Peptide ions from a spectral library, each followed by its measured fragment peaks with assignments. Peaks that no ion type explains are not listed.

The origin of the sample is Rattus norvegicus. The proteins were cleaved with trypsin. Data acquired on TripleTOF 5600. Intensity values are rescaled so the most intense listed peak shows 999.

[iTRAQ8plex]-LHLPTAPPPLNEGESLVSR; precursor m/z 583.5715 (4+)
110.071 446 H immonium
175.117 217 y1
245.123 263 y2-NH3
270.144 143 internal PTA
278.178 358 b2^2
305.212 357 cleaved tag
312.190 119 internal LPT
325.188 144 internal PLN
334.722 307 b3^2
361.221 215 y3
390.302 145 a1
405.250 215 internal PPPL
418.290 999 b1
422.241 216 internal PPLN
424.773 213 b5-H2O^2
433.771 261 b5^2
469.294 450 b6^2
474.309 168 y4
517.819 119 b7^2
527.365 190 a2
543.314 119 y5-H2O
555.361 405 b2
561.335 379 y5
640.436 237 a3
690.369 128 y6
729.399 97 y7-H2O
747.413 379 y7
858.422 97 y8-H2O
876.433 216 y8
919.560 121 b6-H2O
937.574 197 b6
972.483 79 y9-H2O
973.441 134 y9-NH3
990.486 568 y9
1103.561 48 y10
Estimated probability: 0.99

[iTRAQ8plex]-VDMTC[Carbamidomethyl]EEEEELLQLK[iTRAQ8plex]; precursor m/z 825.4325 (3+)
102.056 234 E immonium
133.044 109 C(cam) immonium
305.209 264 cleaved tag
376.289 95 a1
404.279 741 b1
419.121 96 internal C[Carbamidomethyl]EE
451.313 999 y1
519.303 831 b2
564.401 478 y2
675.431 226 y3-NH3
733.392 208 b4-H2O
751.394 81 b4
911.418 83 b5
918.634 91 y5
1040.471 278 b6
1169.528 102 b7
Estimated probability: 0.99

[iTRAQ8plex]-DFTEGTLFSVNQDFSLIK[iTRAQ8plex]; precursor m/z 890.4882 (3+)
451.308 999 y1
564.398 251 y2
567.294 360 b2
650.345 250 b3-H2O
668.341 213 b3
677.479 210 y3
684.391 203 y9^2
764.504 210 y4
797.388 291 b4
854.424 471 b5
911.591 133 y5
937.442 554 b6-H2O
1050.546 242 b7-H2O
1068.561 199 b7
1215.635 210 b8
1268.699 122 y8
Estimated probability: 0.99

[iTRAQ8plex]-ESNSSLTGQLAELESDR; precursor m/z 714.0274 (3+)
158.093 197 y1-NH3
175.119 423 y1
287.136 211 internal TGQ
305.211 156 cleaved tag
360.150 113 y3-NH3
377.180 295 y3
434.252 999 b1
617.310 231 b3-H2O
619.295 154 y5
635.328 352 b3
722.350 323 b4
748.341 407 y6
791.386 590 b5-H2O
809.399 548 b5
819.389 423 y7
922.486 313 b6
932.474 198 y8
1117.551 190 y10
Estimated probability: 0.99

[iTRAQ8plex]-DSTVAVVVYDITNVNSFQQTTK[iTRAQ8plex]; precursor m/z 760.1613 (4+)
101.071 75 Q immonium
136.075 205 Y immonium
329.181 63 internal ITN
420.232 487 b1
451.309 260 y1
477.203 66 internal NSFQ
489.262 85 b2-H2O
507.269 149 b2
552.359 93 y2
590.302 308 b3-H2O
608.315 251 b3
635.390 95 y3-H2O
653.424 103 y3
689.378 158 b4-H2O
707.380 665 b4
750.419 75 a5
764.434 174 y4-NH3
777.423 125 y11-H2O^2
778.418 999 b5
781.473 62 y4
877.505 234 b6
976.548 177 b7
1075.607 144 b8
1257.696 59 y8
Estimated probability: 0.90
Could also be: [iTRAQ8plex]-DSTVAVVVYDITNLNSFQQTSK[iTRAQ8plex] - 0.05